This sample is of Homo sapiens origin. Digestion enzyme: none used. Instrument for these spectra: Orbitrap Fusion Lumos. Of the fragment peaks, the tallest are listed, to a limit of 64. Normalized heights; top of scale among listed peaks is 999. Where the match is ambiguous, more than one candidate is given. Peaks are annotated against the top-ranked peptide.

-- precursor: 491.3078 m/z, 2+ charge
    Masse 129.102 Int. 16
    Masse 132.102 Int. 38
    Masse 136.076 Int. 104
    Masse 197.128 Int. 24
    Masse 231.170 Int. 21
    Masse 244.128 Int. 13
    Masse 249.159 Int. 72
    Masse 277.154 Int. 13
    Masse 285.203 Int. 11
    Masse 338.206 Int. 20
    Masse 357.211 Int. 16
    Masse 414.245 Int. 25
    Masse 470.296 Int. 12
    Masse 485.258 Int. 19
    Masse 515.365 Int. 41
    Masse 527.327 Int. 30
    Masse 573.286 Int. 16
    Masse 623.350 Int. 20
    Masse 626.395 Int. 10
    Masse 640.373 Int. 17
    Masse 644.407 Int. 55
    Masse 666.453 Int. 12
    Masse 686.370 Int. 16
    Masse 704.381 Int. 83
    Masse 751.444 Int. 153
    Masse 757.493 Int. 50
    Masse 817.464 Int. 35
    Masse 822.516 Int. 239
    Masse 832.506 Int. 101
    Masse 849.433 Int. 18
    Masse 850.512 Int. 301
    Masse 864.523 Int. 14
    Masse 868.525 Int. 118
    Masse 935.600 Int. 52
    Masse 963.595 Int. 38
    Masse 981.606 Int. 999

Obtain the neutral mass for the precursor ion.
By the relation M = (m/z − 1.00728) × 2, M is 980.601 Da.

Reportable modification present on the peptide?
Yes, it bears cyclisation to pyroglutamate on the N-terminus.

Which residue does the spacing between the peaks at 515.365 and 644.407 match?
That is a gap of 129.042, so it matches glutamate (E) (residue mass 129.043).

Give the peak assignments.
{"132.102": "y1", "197.128": "a2", "231.170": "y2", "338.206": "b3", "414.245": "internal ERK", "515.365": "y4", "527.327": "internal LERK", "623.350": "b5", "626.395": "y5-H2O", "644.407": "y5", "751.444": "b6", "757.493": "y6", "822.516": "a7", "832.506": "b7-H2O", "850.512": "b7", "981.606": "parent"}

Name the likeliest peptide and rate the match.
(pyro)-QLLERKVL, probability 99%

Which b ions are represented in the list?
b3, b5, b6 and b7.

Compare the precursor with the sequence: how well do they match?
m/z calculated: 491.3082. Resulting error: -0.8 ppm.

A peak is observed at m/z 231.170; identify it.
m/z 231.170 is y2: the last 2 residues (VL), charge 1+.